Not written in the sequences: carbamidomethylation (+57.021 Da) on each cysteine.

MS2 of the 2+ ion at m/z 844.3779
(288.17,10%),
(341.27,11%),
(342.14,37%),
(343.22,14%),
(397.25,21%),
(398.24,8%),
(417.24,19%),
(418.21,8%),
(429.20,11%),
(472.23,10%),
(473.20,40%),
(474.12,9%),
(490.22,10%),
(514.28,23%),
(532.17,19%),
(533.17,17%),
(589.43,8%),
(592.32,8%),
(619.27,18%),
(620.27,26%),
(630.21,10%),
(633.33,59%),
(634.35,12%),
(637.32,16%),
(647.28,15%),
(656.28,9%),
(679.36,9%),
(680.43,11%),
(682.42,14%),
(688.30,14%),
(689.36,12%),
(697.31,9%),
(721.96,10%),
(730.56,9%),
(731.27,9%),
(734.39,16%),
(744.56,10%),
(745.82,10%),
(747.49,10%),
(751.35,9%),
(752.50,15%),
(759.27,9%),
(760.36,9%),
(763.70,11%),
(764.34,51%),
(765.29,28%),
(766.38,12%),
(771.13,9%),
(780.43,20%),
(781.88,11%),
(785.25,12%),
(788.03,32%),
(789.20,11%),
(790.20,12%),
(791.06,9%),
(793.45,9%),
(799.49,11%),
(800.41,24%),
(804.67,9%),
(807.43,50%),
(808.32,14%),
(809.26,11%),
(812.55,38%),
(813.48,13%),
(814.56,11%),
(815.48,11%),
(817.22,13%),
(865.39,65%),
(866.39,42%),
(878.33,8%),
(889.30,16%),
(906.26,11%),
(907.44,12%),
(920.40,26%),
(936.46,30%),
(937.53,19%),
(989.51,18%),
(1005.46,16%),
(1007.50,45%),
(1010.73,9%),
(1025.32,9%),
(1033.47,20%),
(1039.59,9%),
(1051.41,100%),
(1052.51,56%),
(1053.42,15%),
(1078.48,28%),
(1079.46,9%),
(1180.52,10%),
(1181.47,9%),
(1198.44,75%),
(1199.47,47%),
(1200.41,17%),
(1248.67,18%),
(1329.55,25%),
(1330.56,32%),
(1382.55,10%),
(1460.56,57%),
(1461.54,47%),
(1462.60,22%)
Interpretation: QVMMFS[Formyl]ATMTDELR
P(correct): 90%
Elemental formula: C70H114N18O24S3
Precursor mass error: -0.2 ppm
Explained intensity: 50%
Cleavages seen: 12 of 13
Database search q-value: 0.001
From protein: RNA helicase (TCDM_04204, V5B1V6)
Peak identities: 288.17 -> y2 | 342.14 -> b3-NH3 | 417.24 -> y3 | 472.23 -> b4-H2O | 473.20 -> b4-NH3 | 474.12 -> b4-NH3 13C | 490.22 -> b4 | 514.28 -> y4-H2O | 532.17 -> y4 | 619.27 -> b5-H2O | 620.27 -> b5-NH3 | 633.33 -> y5 | 634.35 -> y5 13C | 637.32 -> b5 | 764.34 -> y6 | 765.29 -> y6 13C | 780.43 -> y13^2+ | 865.39 -> y7 | 866.39 -> y7 13C | 936.46 -> y8 | 937.53 -> y8 13C | 1033.47 -> y9-H2O | 1051.41 -> y9 | 1052.51 -> y9 13C | 1180.52 -> y10-H2O | 1198.44 -> y10 | 1199.47 -> y10 13C | 1329.55 -> y11 | 1382.55 -> b12-H2O | 1460.56 -> y12 | 1461.54 -> y12 13C

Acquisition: Species of origin: Trypanosoma cruzi Dm28c. Digest: trypsin. The instrument used was LTQ Orbitrap XL ETD. Fragments were measured at unit resolution, so match them within 0.5 m/z.